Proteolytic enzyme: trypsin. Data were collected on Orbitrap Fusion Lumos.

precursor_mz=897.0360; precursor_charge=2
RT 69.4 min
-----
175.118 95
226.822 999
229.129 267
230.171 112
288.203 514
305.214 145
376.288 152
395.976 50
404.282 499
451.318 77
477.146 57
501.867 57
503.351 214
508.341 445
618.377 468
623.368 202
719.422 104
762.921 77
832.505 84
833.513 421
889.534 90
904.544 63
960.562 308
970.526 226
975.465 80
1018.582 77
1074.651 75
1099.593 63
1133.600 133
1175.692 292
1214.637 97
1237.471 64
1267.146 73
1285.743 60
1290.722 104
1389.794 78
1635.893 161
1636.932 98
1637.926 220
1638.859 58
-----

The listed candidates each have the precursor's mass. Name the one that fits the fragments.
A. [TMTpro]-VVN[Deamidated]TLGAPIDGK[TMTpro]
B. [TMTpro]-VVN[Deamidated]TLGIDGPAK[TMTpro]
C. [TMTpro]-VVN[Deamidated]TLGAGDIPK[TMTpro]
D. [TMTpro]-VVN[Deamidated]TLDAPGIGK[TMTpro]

A.

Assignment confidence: 0.99
Labelled peaks:
404.282  b1
618.377  b3
508.341  y2
833.513  y5
960.562  b7
1175.692  y9
503.351  b2
623.368  y3
376.288  a1
305.214  tag ion
1290.722  y10
719.422  b4
889.534  b6
832.505  b5
1389.794  y11
451.318  y1
1074.651  y8
904.544  y6
1285.743  b10